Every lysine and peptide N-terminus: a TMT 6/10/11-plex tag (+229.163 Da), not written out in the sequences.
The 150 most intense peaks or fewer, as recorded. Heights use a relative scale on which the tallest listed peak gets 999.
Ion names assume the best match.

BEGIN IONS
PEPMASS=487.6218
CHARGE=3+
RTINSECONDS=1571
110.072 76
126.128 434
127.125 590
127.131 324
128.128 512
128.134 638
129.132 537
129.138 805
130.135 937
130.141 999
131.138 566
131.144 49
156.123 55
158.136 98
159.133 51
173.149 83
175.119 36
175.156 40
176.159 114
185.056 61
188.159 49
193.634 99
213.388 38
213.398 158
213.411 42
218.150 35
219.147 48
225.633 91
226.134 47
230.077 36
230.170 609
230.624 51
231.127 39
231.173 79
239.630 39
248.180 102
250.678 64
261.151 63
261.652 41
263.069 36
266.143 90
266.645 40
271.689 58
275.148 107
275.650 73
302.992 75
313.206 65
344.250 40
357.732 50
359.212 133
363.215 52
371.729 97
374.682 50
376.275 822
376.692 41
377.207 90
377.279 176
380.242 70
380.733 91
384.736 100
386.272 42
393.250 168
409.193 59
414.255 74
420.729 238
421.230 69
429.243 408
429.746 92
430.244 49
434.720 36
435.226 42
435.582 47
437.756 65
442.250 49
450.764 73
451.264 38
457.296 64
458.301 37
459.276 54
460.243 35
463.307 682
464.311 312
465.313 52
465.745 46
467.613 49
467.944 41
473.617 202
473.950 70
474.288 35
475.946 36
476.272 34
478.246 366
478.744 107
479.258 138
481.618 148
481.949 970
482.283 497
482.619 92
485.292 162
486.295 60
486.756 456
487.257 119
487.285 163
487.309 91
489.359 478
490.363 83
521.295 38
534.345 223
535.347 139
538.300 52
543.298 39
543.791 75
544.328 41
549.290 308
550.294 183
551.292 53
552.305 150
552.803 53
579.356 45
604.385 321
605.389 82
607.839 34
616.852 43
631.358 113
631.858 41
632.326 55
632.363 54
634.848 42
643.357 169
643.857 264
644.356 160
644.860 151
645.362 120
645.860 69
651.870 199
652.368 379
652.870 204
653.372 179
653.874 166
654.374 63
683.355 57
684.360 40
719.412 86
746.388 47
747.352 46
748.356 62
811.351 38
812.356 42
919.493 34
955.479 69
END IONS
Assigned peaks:
ion	m/z
y1 +K	376.275
y2 +L	489.359
y3 +D	604.385
y4 +D	719.412
y6 +AE	919.493
y7^2+ +R	538.300
b1 +R	386.272
b2^2+ +R	271.689
b4^2+ +AE	371.729
b5^2+ +D	429.243
b7^2+ +DL	543.298
b4-NH3^2+	363.215
b5-NH3^2+	420.729
b6-NH3	955.479
b6-NH3^2+	478.246
p-H2O^3+	481.618
p-NH3^3+	481.949
cleaved tag	230.170
reporter	126.128
reporter	127.125
reporter	127.131
reporter	128.128
reporter	128.134
reporter	129.132
reporter	129.138
reporter	130.135
reporter	130.141
reporter	131.138
reporter	131.144
cleaved tag M+1	231.173
y1 M+1	377.279
b5-NH3^2+ M+1	421.230
b5^2+ M+1	429.746
b5^2+ M+2	430.244
b6-NH3^2+ M+1	478.744
p-NH3^3+ M+1	482.283
p-NH3^3+ M+2	482.619
y2 M+1	490.363
y3 M+1	605.389
Peptide candidates: {"RRAEDDLK": "very strong"}
Elemental formula: C56[13C]8H111N17[15N]2O19
Theoretical neutral mass: 1459.8513 Da
Precursor error: -5.3 ppm
Share of listed intensity explained: 54%
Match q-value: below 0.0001

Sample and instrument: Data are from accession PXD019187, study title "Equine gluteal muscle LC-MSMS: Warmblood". Biological source: Equus caballus. Sample details: strain: Warmblood; material: gluteus medius muscle; mixed groups: myofibrillar myopathy and control horses in one TMT10 set; extract: RIPA buffer protein extract, tryptic peptides. Proteins were proteolysed with trypsin. Instrument used: Q Exactive HF.